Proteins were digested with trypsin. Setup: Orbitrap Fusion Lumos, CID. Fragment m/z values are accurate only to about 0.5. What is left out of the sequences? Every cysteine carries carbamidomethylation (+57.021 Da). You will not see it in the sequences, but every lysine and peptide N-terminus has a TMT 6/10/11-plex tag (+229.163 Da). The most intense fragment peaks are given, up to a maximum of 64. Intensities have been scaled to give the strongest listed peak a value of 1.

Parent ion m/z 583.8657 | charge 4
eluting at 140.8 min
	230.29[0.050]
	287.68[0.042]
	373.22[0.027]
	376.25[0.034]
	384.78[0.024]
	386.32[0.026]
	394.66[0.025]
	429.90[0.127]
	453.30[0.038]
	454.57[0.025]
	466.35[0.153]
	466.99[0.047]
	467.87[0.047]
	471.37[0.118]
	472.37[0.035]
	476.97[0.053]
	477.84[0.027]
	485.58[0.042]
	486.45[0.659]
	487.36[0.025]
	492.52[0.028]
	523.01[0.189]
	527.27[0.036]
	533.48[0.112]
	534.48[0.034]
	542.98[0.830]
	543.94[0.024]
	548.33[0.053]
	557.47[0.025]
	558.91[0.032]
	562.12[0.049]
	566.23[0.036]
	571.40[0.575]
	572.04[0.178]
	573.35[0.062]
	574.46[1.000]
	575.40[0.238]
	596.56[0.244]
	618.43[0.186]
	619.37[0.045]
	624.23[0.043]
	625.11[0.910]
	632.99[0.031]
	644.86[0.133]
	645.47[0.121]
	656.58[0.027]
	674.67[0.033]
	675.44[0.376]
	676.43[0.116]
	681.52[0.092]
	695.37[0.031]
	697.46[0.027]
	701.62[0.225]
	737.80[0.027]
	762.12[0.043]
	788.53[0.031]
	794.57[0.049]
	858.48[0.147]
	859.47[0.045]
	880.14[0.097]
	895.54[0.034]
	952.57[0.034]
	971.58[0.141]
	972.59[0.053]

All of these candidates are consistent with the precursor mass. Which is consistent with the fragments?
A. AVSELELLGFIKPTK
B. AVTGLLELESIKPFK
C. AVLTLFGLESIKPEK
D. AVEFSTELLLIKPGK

A
b and y ions with a match: 18 for A, 3 for B, 7 for C and 4 for D.

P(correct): 0.99
Ion assignments: {"376.25": "y1", "574.46": "y3", "466.35": "y4++", "523.01": "y5++", "596.56": "y6++", "625.11": "y7++", "681.52": "y8++", "858.48": "b6", "429.90": "b6++", "971.58": "b7", "486.45": "b7++", "542.98": "b8++", "571.40": "b9++", "644.86": "b10++", "701.62": "b11++", "880.14": "b12++", "575.40": "y3 M+1", "859.47": "b6 M+1", "972.59": "b7 M+1"}